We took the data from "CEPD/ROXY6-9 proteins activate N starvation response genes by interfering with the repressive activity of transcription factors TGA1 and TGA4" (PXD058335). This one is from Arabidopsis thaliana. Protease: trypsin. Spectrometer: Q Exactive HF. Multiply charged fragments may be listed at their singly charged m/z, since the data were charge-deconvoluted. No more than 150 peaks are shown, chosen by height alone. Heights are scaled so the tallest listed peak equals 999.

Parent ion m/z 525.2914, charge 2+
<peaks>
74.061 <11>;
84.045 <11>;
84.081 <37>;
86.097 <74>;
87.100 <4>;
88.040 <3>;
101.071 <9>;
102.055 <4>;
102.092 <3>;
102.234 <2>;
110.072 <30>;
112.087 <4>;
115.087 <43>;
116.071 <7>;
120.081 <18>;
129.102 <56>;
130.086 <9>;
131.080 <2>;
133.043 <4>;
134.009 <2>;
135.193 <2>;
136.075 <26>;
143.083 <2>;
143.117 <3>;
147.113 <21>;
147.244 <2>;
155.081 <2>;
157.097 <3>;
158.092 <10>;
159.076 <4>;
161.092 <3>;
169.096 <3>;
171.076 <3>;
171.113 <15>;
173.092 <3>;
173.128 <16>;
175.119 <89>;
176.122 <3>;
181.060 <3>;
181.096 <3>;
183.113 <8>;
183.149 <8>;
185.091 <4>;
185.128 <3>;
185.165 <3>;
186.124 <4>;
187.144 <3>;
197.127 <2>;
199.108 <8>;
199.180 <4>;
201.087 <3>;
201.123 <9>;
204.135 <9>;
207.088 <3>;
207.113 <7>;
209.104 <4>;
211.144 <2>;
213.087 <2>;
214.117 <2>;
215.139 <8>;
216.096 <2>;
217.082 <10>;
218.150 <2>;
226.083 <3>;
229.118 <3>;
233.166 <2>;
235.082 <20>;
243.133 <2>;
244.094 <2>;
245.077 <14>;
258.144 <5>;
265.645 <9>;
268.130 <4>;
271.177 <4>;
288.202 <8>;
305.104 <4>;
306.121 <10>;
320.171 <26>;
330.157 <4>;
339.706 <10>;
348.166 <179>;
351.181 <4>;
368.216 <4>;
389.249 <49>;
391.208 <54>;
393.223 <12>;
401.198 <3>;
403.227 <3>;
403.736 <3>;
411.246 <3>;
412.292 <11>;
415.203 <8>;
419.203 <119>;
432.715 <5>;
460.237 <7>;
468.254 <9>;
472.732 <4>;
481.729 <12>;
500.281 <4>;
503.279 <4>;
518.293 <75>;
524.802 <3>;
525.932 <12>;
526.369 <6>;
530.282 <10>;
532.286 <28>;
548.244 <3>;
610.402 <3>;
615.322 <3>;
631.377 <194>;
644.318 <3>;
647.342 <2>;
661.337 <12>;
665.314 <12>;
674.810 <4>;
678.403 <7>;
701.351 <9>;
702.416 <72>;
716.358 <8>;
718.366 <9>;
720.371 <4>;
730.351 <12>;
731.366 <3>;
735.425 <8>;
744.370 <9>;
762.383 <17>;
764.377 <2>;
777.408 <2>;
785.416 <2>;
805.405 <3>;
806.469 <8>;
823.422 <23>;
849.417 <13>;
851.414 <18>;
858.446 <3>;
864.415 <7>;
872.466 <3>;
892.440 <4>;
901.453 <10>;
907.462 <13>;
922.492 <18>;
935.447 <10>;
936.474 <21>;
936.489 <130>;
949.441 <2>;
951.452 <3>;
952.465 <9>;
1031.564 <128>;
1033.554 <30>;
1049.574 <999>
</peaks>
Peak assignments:
m/z 1049.574: precursor
m/z 631.377: y5
m/z 348.166: b3
m/z 936.489: y8
m/z 419.203: b4
m/z 175.119: y1
m/z 518.293: y4
m/z 86.097: immonium L/I
m/z 702.416: y6
m/z 391.208: a4
m/z 389.249: y3
m/z 110.072: immonium H
m/z 532.286: b5
m/z 320.171: a3
m/z 762.383: b7
m/z 661.337: b6
m/z 84.045: immonium E-H2O
m/z 74.061: immonium T
m/z 158.092: y1-NH3
m/z 306.121: internal D(-h2o)HA
m/z 744.370: b7-H2O
m/z 288.202: y2
m/z 183.113: a2
m/z 460.237: y8-NH3²⁺
m/z 112.087: immonium R-NH3
m/z 330.157: b3-H2O
m/z 500.281: y4-H2O
m/z 87.100: immonium L/I M+1
m/z 271.177: y2-NH3
m/z 102.055: immonium E
m/z 401.198: b4-H2O
m/z 176.122: y1 M+1
Matches: {"ID(-h2o)HALETIR": 0.90}
PTMs: dehydration on D2
Theoretical neutral mass: 1048.5665 Da
Error: +1.6 ppm
Intensity explained: 69%
Bond coverage: 7 of 8
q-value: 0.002
Neutral mass: 1048.568 Da
Residues whose order the peaks leave open: D2-H3